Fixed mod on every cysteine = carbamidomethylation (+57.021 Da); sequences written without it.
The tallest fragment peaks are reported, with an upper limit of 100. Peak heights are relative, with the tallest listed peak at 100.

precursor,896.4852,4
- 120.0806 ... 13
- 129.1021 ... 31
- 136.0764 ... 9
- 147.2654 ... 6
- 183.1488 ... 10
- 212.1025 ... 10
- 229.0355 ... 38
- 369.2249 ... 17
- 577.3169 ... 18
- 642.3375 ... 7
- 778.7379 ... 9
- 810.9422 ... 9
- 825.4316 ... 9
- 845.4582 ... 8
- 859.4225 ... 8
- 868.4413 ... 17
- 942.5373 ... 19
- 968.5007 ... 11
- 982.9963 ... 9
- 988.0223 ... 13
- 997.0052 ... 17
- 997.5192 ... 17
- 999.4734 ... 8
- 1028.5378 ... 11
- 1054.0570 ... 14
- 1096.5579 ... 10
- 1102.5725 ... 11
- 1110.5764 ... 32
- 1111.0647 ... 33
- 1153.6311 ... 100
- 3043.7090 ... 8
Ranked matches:
- KLLEGEETRFSTSGLSISGLNPLPNPSYLLPPR	60%
Precursor neutral mass: 3581.912 Da
Peak labels: Imm-F = 120.0806, Imm-Y = 136.0764, internal NP = 212.1025, y3 = 369.2249, y10^2 = 577.3169, b16^2 = 868.4413, y8 = 942.5373, b18^2 = 968.5007, b19^2 = 997.0052, b21^2 = 1110.5764, y10 = 1153.6311

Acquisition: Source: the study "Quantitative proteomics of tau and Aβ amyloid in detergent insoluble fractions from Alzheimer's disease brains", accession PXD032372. The biological source of the sample is Homo sapiens. The sample was digested using Lys-N. Data were collected with HCD fragmentation on Orbitrap Eclipse.